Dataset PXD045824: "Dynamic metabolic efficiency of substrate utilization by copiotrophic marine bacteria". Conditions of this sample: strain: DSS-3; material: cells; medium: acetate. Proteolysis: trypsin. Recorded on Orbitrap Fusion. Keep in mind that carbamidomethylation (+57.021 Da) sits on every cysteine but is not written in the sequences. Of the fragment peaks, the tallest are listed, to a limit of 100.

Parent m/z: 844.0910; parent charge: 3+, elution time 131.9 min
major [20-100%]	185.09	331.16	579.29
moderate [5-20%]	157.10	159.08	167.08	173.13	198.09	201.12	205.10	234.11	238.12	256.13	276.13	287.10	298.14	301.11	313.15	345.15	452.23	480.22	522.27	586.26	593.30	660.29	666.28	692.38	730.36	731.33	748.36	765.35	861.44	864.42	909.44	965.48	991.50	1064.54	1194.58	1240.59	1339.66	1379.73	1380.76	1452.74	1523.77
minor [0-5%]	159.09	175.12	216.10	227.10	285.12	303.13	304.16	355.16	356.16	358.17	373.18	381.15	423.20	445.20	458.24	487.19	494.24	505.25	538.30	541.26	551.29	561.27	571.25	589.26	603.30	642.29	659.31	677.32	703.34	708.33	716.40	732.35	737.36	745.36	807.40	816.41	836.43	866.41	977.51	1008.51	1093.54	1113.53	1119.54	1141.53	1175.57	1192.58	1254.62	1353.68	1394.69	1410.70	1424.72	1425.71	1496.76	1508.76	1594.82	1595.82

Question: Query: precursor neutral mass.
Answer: Evaluating 3 × (m/z − 1.00728) gives 2529.251 Da.

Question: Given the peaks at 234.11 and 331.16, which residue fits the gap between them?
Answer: It works out to 97.05, which fits proline (P) (residue mass 97.05).

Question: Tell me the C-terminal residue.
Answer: Glycine, i.e. G.

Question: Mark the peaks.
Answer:
ion	m/z
y3 +SAG	234.11
y4 +P	331.16
y10	909.44
y13 +GDI	1194.58
y15 +SL	1394.69
b2 +FG	205.10
b3 +V	304.16
b5 +SN	505.25
b7 +TA	677.32
b8 +A	748.36
b9 +L	861.44
b10 +F	1008.51
b15	1508.76
b24++	1192.58
y3-H2O	216.10
y4-H2O	313.15
b6-NH3	589.26
b7-H2O	659.31
b7-NH3	660.29
b8-H2O	730.36
b8-NH3	731.33
b10-NH3	991.50
b11-NH3	1119.54
internal-PSA-H2O	238.12
internal-PSA	256.13
internal-SNT-H2O	285.12
internal-SNT	303.13
internal-GVSN	358.17
internal-GGEH	381.15
internal-GEHV	423.20

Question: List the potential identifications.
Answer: FGVSNTAALFQSLGDIGGEHVVPSAG
Match probability: 99%

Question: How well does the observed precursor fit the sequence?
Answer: Calculation gives m/z 844.0906, hence an error of +0.5 ppm.

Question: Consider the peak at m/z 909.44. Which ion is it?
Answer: The ion at m/z 909.44 is y10, corresponding to the last 10 residues (GGEHVVPSAG), charge 1+.